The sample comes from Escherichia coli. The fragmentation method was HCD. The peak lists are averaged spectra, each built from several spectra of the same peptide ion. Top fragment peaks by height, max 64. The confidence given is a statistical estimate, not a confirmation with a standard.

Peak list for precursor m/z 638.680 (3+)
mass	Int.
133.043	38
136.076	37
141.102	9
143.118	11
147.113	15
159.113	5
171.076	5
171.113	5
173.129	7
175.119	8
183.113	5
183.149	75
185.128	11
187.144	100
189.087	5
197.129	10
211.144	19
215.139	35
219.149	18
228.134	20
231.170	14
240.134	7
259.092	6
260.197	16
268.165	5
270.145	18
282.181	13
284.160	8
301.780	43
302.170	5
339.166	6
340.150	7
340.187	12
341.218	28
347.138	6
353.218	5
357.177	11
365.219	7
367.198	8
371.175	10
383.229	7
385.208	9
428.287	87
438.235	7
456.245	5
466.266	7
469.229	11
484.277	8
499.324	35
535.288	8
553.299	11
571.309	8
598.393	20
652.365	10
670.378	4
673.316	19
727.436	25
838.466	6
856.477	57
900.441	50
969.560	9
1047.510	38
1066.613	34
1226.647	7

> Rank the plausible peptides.
TLSTVSVC(+57.02)PIEEVAPAIK
Confidence: 99%
Alternative assignments: -

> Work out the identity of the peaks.
133.043 imm C(cam), 143.118 int(VA-CO), 147.113 y1, 171.076 int(ST-H2O), 171.113 int(VA), 183.149 int(PI-CO), 185.128 int(AI), 187.144 a2, 189.087 int(ST), 197.129 b2-H2O, 211.144 int(PI), 215.139 b2, 240.134 int(APA), 259.092 int(EE), 260.197 y2, 268.165 int(VAP), 282.181 int(PAI), 284.160 b3-H2O, 302.170 b3, 340.187 int(PIE), 347.138 int(SVC(+57.02)), 353.218 int(APAI), 371.175 int(C(+57.02)PI), 385.208 b4-H2O, 428.287 y4, 469.229 int(PIEE), 484.277 b5-H2O, 499.324 y5, 571.309 b6-H2O, 598.393 y6, 670.378 b7-H2O, 727.436 y7, 838.466 y8-H2O, 856.477 y8, 969.560 y9, 1066.613 y10, 1226.647 y11

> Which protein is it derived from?
L-lactate dehydrogenase (lldD, P33232), residues 104 to 121.

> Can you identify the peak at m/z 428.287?
The m/z 428.287 peak is y4, meaning the last 4 residues (PAIK), charge 1+.

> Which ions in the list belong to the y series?
y1, y2, y4, y5, y6, y7, y8, y9, y10 and y11.

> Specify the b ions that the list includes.
b2 and b3.